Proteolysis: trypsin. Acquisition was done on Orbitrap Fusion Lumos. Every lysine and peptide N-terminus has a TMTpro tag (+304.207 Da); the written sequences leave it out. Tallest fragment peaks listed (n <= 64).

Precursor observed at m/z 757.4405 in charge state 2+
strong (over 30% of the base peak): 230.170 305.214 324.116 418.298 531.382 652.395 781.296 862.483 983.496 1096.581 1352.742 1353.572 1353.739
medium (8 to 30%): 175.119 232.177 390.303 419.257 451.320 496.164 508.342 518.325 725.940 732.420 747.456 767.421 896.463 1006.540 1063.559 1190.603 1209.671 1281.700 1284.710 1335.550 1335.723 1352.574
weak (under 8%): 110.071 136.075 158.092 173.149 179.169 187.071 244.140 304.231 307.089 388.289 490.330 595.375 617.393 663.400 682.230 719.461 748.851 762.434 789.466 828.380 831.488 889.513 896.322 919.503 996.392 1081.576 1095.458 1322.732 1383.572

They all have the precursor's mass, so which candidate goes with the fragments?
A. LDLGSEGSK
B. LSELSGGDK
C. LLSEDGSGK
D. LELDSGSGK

LLSEDGSGK, candidate C. Counting the matched b and y ions gives 6 for A, 6 for B, 15 for C and 10 for D.

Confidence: very strong, 99%
Marked peaks: 305.21 = cleaved tag, 390.30 = a1, 418.30 = b1, 451.32 = y1, 490.33 = y2-H2O, 508.34 = y2, 531.38 = b2, 595.38 = y3, 652.40 = y4, 719.46 = a4, 747.46 = b4, 767.42 = y5, 862.48 = b5, 896.46 = y6, 919.50 = b6, 983.50 = y7, 1006.54 = b7, 1063.56 = b8, 1096.58 = y8